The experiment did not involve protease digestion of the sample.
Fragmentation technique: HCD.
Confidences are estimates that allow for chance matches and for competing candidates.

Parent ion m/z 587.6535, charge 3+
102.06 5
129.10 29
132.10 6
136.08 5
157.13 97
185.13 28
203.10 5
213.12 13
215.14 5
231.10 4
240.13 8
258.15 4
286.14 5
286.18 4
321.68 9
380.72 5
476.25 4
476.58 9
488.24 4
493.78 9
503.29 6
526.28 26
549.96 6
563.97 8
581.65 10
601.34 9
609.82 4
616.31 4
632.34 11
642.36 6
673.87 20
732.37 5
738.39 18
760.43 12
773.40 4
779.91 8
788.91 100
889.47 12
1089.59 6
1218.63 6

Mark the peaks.
E immonium = 102.06; y1 = 132.10; a2 = 157.13; b2 = 185.13; int(TE-CO) = 203.10; int(IT) = 215.14; int(TE) = 231.10; int(EK-H2O) = 240.13; int(EK) = 258.15; b3 = 286.18; y6++ = 380.72; int(TEKE) = 488.24; y4 = 503.29; y13+++ = 526.28; y14+++ = 563.97; precursor-H2O+++ = 581.65; y10++ = 609.82; y5 = 632.34; y11++ = 673.87; y12++ = 738.39; y6 = 760.43; b7 = 773.40; y13-H2O++ = 779.91; y13++ = 788.91; y7 = 889.47; y9 = 1089.59; y10 = 1218.63

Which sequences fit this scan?
AITEKETVEKERQSI (almost certain, 99%)